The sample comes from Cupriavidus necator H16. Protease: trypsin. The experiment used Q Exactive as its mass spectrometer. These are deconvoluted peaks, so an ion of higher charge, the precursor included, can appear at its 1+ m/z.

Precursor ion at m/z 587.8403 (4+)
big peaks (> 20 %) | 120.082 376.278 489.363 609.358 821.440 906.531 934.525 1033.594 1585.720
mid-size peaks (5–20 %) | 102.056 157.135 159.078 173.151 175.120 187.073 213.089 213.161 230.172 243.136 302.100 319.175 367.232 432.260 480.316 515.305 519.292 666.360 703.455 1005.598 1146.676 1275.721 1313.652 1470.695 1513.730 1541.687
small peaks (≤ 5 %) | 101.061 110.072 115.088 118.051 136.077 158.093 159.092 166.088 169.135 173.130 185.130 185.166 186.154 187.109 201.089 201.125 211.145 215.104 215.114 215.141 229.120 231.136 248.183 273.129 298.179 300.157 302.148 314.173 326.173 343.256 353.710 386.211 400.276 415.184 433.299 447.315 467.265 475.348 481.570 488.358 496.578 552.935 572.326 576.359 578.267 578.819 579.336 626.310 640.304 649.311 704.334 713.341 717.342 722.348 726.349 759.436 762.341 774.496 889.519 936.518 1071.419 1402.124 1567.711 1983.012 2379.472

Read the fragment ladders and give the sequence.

The precursor is at m/z 587.8403, its charge is 4+, and its neutral mass is 2347.332 Da.

y series (read from the C-terminus; start 19.018, water plus a proton):
y1 376.278: +357.260 = K(+229.16)
y2 489.363: +113.085 = L/I
y4 703.455: +214.092 = a gap that could be D + V
y5 774.496: +71.041 = A
y6 889.519: +115.023 = D
From the final y ion to the full peptide (MH+): 1458.82 = residues not identified by this step

Reading the b ions from the N-terminus, with a proton (1.007) as the start:
b1 367.232: +366.225 = H with the terminal +229.16
b2 480.316: +113.084 = L/I
b3 609.358: +129.042 = E
b5 821.440: +212.082 = a gap that could be D + P
b6 934.525: +113.085 = L/I
b7 1033.594: +99.069 = V
b8 1146.676: +113.082 = L/I
b9 1275.721: +129.045 = E

Given the precursor mass, the b ion at 1275.721 and the y ion at 889.519 break bonds that are 184.11 apart: a gap that could be A + L/I

Result: [+229.1629]-HLE(212.082 Da)LVLE(184.11 Da)DA(214.092 Da)LK[+229.1629], incomplete where a mass is shown. Read L as L or I.

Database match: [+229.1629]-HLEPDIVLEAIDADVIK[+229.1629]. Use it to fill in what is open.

The gap of 212.082 is PD, calculated 212.080.
The gap of 184.11 is AI, calculated 184.121.
The gap of 214.092 is DV, calculated 214.095.
Its calculated mass is 2347.340 Da, and the precursor gives 2347.332.

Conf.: 99%
Labelled peaks: 102.056 = immonium E, 110.072 = immonium H, 157.135 = int(AI-CO), 159.078 = int(DA-CO), 185.130 = int(AI), 185.166 = int(IV-CO), 187.073 = int(DA), 187.109 = int(DV-CO), 201.089 = int(EA), 201.125 = int(DI-CO), 213.089 = int(PD), 213.161 = int(IV), 215.104 = int(DV), 215.141 = int(LE-CO), 229.120 = int(DI), 230.172 = whole tag, 243.136 = int(LE), 300.157 = int(AID), 302.100 = int(DAD), 314.173 = int(LEA), 326.173 = int(PDI), 353.710 = b(4) 2+, 367.232 = b(1), 376.278 = y(1), 415.184 = int(IDAD), 480.316 = b(2), 489.363 = y(2), 609.358 = b(3), 703.455 = y(4), 774.496 = y(5), 821.440 = b(5), 889.519 = y(6), 906.531 = a(6), 934.525 = b(6), 1005.598 = a(7), 1033.594 = b(7), 1146.676 = b(8), 1275.721 = b(9)